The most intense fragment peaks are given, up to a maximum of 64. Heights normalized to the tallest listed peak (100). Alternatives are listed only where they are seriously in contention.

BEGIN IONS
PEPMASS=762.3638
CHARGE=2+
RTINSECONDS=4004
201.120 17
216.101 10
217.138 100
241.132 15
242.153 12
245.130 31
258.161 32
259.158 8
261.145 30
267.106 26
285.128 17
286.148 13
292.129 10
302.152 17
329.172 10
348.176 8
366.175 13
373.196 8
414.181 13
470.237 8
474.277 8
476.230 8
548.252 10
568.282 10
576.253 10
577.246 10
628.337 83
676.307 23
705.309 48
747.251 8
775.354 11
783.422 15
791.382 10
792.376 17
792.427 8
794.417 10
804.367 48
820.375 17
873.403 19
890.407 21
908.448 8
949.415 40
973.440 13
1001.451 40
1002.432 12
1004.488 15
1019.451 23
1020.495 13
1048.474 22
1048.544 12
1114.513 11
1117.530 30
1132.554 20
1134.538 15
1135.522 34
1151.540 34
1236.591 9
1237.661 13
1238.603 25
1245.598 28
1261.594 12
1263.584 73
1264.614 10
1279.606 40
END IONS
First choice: MLGAYFHEVSQLE [0.99]
Modified residues: none | Formula: C69H102N16O21S | Mass error: +0.3 ppm | Share of listed intensity explained: 40% | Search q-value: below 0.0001 | Organism: Oncorhynchus mykiss
Peak annotations: 217.138 = a(2) | 245.130 = b(2) | 261.145 = y(2) | 292.129 = int. GAY | 302.152 = b(3) | 366.175 = int. HEV | 373.196 = b(4) | 476.230 = y(4) | 820.375 = b(7) | 949.415 = b(8) | 1020.495 = a(9) | 1048.474 = b(9) | 1117.530 = b(10)-H2O | 1135.522 = b(10) | 1151.540 = y(9) | 1261.594 = y(11)-H2O | 1263.584 = b(11) | 1279.606 = y(11)

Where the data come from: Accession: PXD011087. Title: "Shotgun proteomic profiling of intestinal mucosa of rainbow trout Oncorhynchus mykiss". Origin (species): Oncorhynchus mykiss. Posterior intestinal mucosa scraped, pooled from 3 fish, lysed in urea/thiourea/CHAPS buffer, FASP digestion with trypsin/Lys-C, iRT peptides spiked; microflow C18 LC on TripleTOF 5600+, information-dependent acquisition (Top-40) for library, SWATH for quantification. The protease used was trypsin. Source instrument: TripleTOF 5600.